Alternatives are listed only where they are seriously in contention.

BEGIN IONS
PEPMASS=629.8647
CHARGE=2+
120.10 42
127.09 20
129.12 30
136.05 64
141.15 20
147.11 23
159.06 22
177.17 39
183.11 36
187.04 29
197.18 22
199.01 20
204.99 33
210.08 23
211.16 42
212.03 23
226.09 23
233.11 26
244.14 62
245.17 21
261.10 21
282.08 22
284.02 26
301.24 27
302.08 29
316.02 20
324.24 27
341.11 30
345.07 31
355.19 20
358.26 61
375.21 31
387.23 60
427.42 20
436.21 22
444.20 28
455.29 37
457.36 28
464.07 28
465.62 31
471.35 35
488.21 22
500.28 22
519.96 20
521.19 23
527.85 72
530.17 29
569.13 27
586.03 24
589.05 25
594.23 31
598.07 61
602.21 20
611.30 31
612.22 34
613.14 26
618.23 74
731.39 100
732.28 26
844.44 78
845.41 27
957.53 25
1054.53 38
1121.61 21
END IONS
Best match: M[Oxidation]GPLLIFINPK - confident, 99%
Modifications: oxidation on M1; Formula: C60H99N13O14S; Monoisotopic mass: 1257.7155 Da; Mass error: -0.5 ppm; Measured neutral mass: 1257.715 Da; Residues the ladder does not order: M1-G2
Peak identities:
147.11 y1
244.14 y2
358.26 y3
471.35 y4
618.23 y5
731.39 y6
844.44 y7
957.53 y8
1054.53 y9
527.85 y9++
204.99 b2
302.08 b3
129.12 y1-H2O
226.09 y2-H2O
187.04 b2-H2O
284.02 b3-H2O
177.17 a2
120.10 immonium F
732.28 y6 13C
845.41 y7 13C

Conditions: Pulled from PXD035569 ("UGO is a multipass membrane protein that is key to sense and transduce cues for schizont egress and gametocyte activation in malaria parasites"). organism=Plasmodium berghei anka. Recorded for this sample: strain: ANKA; material: purified gametocytes; extract: co-immunoprecipitation, on-bead trypsin digest. Instrument for these spectra: Orbitrap Fusion Lumos. MS2 resolution: low (0.5 m/z tolerance).